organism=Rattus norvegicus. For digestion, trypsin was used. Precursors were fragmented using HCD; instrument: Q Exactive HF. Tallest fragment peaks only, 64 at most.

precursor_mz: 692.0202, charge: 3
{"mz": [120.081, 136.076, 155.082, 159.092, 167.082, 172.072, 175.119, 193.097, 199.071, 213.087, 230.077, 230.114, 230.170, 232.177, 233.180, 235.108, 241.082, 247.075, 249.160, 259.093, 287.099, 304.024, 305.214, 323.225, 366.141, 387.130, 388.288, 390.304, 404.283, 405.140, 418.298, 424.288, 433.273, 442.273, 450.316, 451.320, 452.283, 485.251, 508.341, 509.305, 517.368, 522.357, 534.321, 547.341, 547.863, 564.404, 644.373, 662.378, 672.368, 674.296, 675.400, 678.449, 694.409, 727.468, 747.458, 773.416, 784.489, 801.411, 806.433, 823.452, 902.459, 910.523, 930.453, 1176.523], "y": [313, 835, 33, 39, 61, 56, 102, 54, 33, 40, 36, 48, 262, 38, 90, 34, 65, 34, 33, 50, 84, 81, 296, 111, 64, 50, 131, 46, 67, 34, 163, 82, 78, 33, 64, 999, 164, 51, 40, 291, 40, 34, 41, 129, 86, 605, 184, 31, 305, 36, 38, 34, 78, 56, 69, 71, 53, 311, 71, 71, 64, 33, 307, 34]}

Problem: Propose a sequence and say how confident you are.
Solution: (tmtpro)-FGYEEMDNGYLK(tmtpro) - 99%

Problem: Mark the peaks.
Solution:
451.320  y1
564.404  y2
727.468  y3
784.489  y4
452.283  b1
509.305  b2
672.368  b3
801.411  b4
930.453  b5
1176.523  b7
424.288  a1
644.373  a3
773.416  a4
902.459  a5
172.072  internal-NG
230.077  internal-DN
241.082  internal-EE-H2O
247.075  internal-MD
259.093  internal-EE
287.099  internal-DNG
120.081  F immonium
136.076  Y immonium
305.214  cleaved tag

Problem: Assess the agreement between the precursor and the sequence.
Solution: Theoretical m/z = 692.0198, thus error = +0.6 ppm.

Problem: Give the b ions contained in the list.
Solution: b1, b2, b3, b4, b5 and b7.

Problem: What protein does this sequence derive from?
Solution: Peroxisomal acyl-coenzyme A oxidase 1 (Acox1, P07872), residues 230 to 241.

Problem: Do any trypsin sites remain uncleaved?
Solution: None were missed.